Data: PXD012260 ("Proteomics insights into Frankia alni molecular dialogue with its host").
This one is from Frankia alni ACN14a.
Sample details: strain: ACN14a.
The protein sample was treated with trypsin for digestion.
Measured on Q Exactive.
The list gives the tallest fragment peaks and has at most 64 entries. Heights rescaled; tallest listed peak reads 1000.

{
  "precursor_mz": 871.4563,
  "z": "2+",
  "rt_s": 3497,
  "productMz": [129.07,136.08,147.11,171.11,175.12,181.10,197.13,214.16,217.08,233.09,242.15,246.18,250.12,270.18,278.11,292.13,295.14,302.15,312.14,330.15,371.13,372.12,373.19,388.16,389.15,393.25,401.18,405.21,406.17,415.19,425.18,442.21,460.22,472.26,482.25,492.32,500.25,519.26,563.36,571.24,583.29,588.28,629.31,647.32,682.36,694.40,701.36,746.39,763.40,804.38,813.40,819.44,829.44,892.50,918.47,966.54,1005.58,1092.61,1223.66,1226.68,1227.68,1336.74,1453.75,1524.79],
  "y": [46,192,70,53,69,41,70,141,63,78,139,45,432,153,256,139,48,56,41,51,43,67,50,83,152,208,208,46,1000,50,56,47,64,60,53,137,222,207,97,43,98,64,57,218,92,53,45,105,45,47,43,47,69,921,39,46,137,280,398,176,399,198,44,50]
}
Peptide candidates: {"NYQIMSIPTMAVFVK": "99%"}
Mods: none; Molecular formula: C80H128N18O21S2; Theoretical neutral mass: 1740.8943 Da; Precursor mass error: +2.2 ppm; Bond coverage: 12 of 14; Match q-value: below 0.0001; Protein match: Thioredoxin (trxA, Q0RAP5); Position in protein: 69-83; Species: Frankia alni; Order taken from the database: N1-Y2, P8-T9
Assignments: {"406.17": "b3", "892.50": "y8", "250.12": "a2", "1223.66": "y11", "1092.61": "y10", "278.11": "b2", "500.25": "internal PTMAV", "647.32": "internal PTMAVF", "393.25": "y3", "519.26": "b4", "1336.74": "y12", "136.08": "imm Y", "389.15": "b3-NH3", "214.16": "internal QI-CO", "242.15": "internal QI", "292.13": "internal YQ", "1005.58": "y9", "492.32": "y4", "563.36": "y5", "388.16": "b3-H2O", "147.11": "y1", "302.15": "internal MAV", "694.40": "y6", "171.11": "internal AV", "330.15": "internal PTM", "405.21": "internal YQI", "246.18": "y2", "312.14": "internal PTM-H2O"}